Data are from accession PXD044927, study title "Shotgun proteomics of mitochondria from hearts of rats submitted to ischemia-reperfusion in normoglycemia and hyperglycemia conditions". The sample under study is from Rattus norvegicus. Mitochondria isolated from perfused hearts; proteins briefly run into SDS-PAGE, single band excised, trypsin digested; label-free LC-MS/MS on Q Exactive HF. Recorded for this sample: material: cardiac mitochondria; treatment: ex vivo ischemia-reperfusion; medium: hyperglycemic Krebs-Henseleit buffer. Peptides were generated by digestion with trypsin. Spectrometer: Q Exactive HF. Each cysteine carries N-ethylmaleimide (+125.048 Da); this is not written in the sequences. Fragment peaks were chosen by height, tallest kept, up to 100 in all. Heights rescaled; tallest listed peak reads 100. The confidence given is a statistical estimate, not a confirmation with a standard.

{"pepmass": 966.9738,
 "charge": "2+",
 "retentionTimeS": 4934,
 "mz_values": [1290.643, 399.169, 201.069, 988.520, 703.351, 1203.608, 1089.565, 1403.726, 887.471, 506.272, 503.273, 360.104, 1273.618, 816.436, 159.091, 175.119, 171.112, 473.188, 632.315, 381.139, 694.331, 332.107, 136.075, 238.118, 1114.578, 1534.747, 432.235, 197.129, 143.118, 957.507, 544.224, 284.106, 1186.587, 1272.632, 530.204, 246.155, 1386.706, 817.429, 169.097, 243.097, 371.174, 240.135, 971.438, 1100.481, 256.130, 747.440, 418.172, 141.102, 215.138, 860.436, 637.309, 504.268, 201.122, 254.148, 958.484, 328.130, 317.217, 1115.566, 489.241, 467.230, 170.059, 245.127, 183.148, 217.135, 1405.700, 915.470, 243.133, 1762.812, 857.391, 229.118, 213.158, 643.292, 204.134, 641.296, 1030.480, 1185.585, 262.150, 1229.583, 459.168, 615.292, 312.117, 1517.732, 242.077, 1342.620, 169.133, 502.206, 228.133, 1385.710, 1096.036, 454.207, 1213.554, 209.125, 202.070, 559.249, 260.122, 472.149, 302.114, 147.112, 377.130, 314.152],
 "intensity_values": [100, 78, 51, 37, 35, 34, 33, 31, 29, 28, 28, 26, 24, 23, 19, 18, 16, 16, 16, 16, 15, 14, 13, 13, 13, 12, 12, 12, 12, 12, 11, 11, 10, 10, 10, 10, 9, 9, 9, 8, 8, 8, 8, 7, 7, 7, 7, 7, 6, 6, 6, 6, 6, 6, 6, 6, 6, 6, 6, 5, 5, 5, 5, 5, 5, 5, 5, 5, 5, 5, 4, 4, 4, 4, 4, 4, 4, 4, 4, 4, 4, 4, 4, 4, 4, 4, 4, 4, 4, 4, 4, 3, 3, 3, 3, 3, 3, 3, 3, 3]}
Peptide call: AVCMLSNTTAIAEAWAR
Estimated confidence: 99%
Chemical formula: C83H133N23O26S2
Calculated mass: 1931.9234 Da
Intensity explained: 60%
Bonds covered: 15 of 16
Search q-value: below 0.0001
Order not fixed by the main ion series: A1-V2
Fragment annotation: 175.12 y1 +R, 246.16 y2 +A, 432.24 y3 +W, 503.27 y4 +A, 632.32 y5 +E, 703.35 y6 +A, 816.44 y7 +I, 887.47 y8 +A, 988.52 y9 +T, 1089.57 y10 +T, 1203.61 y11 +N, 1290.64 y12 +S, 1403.73 y13 +L, 1762.81 y15 +CM, 171.11 b2 +AV, 399.17 b3 +C, 530.20 b4 +M, 643.29 b5 +L, 615.29 y5-NH3, 1186.59 y11-NH3, 1272.63 y12-H2O, 1273.62 y12-NH3, 637.31 y12-NH3(2+), 1385.71 y13-H2O, 1386.71 y13-NH3, 1517.73 y14-NH3, 1100.48 b10-NH3, 1213.55 b11-NH3, 143.12 a2, 371.17 a3, 201.12 int. LS, 328.13 int. VC, 332.11 int. CM-CO, 360.10 int. CM, 473.19 int. CML, 159.09 imm(W)